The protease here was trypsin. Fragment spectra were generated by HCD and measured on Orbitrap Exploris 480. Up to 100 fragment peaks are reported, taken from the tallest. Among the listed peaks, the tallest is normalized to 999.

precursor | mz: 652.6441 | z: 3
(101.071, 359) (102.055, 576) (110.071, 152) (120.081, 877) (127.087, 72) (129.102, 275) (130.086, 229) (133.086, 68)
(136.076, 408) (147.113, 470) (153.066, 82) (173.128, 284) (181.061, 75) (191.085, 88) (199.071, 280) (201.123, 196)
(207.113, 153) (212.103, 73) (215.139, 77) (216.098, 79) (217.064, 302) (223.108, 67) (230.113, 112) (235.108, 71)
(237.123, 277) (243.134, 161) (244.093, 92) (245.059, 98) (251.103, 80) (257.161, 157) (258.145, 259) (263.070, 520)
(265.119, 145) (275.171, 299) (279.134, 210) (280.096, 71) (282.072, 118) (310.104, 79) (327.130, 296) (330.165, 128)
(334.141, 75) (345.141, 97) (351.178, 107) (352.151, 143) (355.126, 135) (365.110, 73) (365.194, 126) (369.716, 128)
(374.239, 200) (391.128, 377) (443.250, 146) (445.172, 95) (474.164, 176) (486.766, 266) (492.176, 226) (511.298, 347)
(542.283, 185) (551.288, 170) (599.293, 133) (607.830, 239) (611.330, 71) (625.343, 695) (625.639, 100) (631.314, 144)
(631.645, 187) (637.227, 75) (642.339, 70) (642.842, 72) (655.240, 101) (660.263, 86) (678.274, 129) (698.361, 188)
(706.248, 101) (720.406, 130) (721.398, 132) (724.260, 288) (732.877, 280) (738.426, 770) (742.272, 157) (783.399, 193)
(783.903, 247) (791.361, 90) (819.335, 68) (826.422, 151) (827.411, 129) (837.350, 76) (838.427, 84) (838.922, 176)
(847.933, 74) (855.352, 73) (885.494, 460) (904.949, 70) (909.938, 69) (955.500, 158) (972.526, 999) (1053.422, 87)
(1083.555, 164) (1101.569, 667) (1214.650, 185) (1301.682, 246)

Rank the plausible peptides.
- M[Oxidation]DQTYSLESFLNHVQK [secure]

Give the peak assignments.
972.526 -> y8; 120.081 -> immonium F; 738.426 -> y6; 625.343 -> y5; 1101.569 -> y9; 102.055 -> immonium E; 263.070 -> b2; 147.113 -> y1; 885.494 -> y7; 136.076 -> immonium Y; 391.128 -> b3; 101.071 -> immonium Q; 511.298 -> y4; 275.171 -> y2; 327.130 -> b3-CH4SO; 724.260 -> b6-H2O; 173.128 -> int SL-CO; 732.877 -> y12++; 199.071 -> b2-CH4SO; 237.123 -> int TY-CO; 129.102 -> y1-H2O; 486.766 -> y8++; 258.145 -> y2-NH3; 783.903 -> y13++ isotope; 1301.682 -> y11; 607.830 -> y10++; 130.086 -> y1-NH3; 492.176 -> b4; 374.239 -> y3; 201.123 -> int SL; 783.399 -> y13++; 631.645 -> parent-CH4SO+++ isotope; 542.283 -> y9-H2O++; 1214.650 -> y10; 474.164 -> b4-H2O; 838.922 -> y14-NH3++; 551.288 -> y9++; 1083.555 -> y9-H2O; 243.134 -> int LE; 955.500 -> y8-NH3; 257.161 -> y2-H2O; 742.272 -> b6; 207.113 -> int SF-CO; 110.071 -> immonium H; 443.250 -> y7++; 265.119 -> int TY; 631.314 -> parent-CH4SO+++; 352.151 -> int TYS; 721.398 -> y6-NH3; 678.274 -> b6-CH4SO; 330.165 -> int SLE; 369.716 -> y6++; 365.194 -> int LNH; 230.113 -> int QT; 351.178 -> int NHV; 655.240 -> b5; 245.059 -> b2-H2O; 345.141 -> int DQT; 244.093 -> int DQ; 791.361 -> b7-CH4SO; 1053.422 -> b9-H2O; 838.427 -> y14-H2O++; 251.103 -> int YS; 216.098 -> int DQ-CO; 215.139 -> int LE-CO; 837.350 -> b7-H2O; 334.141 -> int TYS-H2O; 637.227 -> b5-H2O; 212.103 -> int QT-H2O; 855.352 -> b7; 642.842 -> y11-H2O++ isotope; 235.108 -> int SF; 642.339 -> y11-H2O++; 904.949 -> y15++; 223.108 -> int YS-CO